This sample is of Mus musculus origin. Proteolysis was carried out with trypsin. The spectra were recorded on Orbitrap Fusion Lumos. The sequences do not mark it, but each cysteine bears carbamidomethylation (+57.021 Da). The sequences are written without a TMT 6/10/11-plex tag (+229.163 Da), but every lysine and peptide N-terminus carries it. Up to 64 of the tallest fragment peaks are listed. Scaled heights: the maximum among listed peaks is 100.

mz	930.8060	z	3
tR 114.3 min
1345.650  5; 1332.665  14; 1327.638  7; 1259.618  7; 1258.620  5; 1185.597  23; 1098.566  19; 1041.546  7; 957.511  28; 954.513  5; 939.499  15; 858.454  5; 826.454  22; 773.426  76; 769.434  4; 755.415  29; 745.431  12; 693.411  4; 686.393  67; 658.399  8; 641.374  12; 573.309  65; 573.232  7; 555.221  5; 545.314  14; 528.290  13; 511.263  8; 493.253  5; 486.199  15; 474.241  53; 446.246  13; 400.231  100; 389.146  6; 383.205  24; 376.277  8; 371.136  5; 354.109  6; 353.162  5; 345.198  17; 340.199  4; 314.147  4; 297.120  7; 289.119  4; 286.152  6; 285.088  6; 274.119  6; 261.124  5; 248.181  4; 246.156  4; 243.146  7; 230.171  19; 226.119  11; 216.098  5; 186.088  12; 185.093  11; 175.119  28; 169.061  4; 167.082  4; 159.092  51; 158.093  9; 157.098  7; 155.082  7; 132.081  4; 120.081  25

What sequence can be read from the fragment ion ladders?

The precursor m/z of 930.8060 at charge 3+ translates to a neutral mass of 2789.396 Da.

Series: y; read from: C-terminus; start: water plus a proton (19.018):
y1 175.119: +156.101 = R
y2 246.156: +71.037 = A
y4 400.231: +154.075 = a gap consistent with G + P
y5 528.290: +128.059 = Q
y6 641.374: +113.084 = L/I
y7 769.434: +128.060 = Q
y8 826.454: +57.020 = G
y9 954.513: +128.059 = Q
y10 1041.546: +87.033 = S
y11 1098.566: +57.020 = G
y12 1185.597: +87.031 = S
y13 1332.665: +147.068 = F
Beyond the last y ion, up to the whole peptide (MH+): 1457.74 = a gap of unknown composition

For the b series, read from the N-terminus and start from a proton (1.007):
b1 345.198: +344.191 = D with the terminal +229.16
b2 474.241: +129.043 = E
b3 573.309: +99.068 = V
b4 686.393: +113.084 = L/I
b5 773.426: +87.033 = S
b7 957.511: +184.085 = a gap consistent with P + S
b9 1258.620: +301.109 = a gap consistent with D + W
b10 1345.650: +87.030 = S

Given the precursor mass, the b ion at 1345.650 and the y ion at 1332.665 break bonds that are 113.10 apart: L/I

Sequence with mass gaps: DEVLS<gap 184.085><gap 301.109>SLFSGSQGQLQ<gap 154.075>AR. Leu and Ile weigh the same, so both are written L.

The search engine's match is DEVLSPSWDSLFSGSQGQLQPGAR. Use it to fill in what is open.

Gap 184.085 -> PS (184.085)
Gap 301.109 -> WD (301.106)
Gap 154.075 -> PG (154.074)
Peptide mass: 2789.382 Da (calculated).

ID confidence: very strong
Peak annotations:
ion	m/z
imm(F)	120.081
int(PG)	155.082
int(SP-CO)	157.098
y1-NH3	158.093
imm(W)	159.092
int(SP-H2O)	167.082
y1	175.119
int(SP)	185.093
int(QG)	186.088
int(SQ)	216.098
int(QP)	226.119
tag ion	230.171
y2	246.156
int(SW)	274.119
y3-NH3	286.152
int(QGQ)	314.147
b1	345.198
int(SWD-H2O)	371.136
y4-NH3	383.205
int(SWD)	389.146
y4	400.231
a2	446.246
b2	474.241
int(PSWD)	486.199
y5-NH3	511.263
y5	528.290
a3	545.314
int(PSWDS)	573.232
b3	573.309
y6	641.374
a4	658.399
b4	686.393
a5	745.431
b5-H2O	755.415
y7	769.434
b5	773.426
y8	826.454
b7-H2O	939.499
y9	954.513
b7	957.511
y10	1041.546
y11	1098.566
y12	1185.597
b9	1258.620
b9+i	1259.618
b10-H2O	1327.638
y13	1332.665
b10	1345.650